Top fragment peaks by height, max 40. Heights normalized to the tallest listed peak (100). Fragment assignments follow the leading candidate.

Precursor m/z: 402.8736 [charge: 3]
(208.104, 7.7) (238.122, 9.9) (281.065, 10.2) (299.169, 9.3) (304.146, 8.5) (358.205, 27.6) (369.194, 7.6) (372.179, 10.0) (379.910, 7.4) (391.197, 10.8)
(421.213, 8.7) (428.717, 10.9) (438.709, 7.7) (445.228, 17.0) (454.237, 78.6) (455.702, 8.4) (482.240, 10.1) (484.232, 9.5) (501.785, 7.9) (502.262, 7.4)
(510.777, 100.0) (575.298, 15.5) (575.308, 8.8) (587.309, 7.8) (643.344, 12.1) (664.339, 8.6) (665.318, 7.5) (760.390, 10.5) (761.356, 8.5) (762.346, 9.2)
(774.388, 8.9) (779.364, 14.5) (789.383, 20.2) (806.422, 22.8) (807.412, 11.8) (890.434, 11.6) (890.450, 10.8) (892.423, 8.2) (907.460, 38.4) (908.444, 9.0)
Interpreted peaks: 358.21 y3 +PNK | 643.34 y5 +RE | 806.42 y6 +Y | 907.46 y7 +T | 454.24 y7(2+) | 510.78 y8(2+) +I | 575.30 y9(2+) +E | 789.38 y6-NH3 | 890.43 y7-NH3 | 445.23 y7-H2O(2+) | 502.26 y8-NH3(2+)
Call: GEITYREPNK
Confidence in the match: 0.99
Also possible: none
Elemental formula: C52H83N15O18
Monoisotopic mass: 1205.6041 Da
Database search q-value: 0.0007
Source protein: Glutamyl-tRNA(Gln) amidotransferase subunit D (gatD, A0ABY6HUC2)
Position in protein: 437-446
Protein's organism: Candidatus Lokiarchaeum
Observed mass: 1205.599 Da
Stretches of unproven order: R6-E7, P8-K10

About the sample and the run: Sample origin: Candidatus Lokiarchaeum ossiferum. Experimental condition: material: formaldehyde-crosslinked cell lysate; treatment: anti-Lokiactin antibody pull-down; extract: immunoprecipitation, on-bead digest. The proteins underwent trypsin digestion. Spectrometer: timsTOF HT.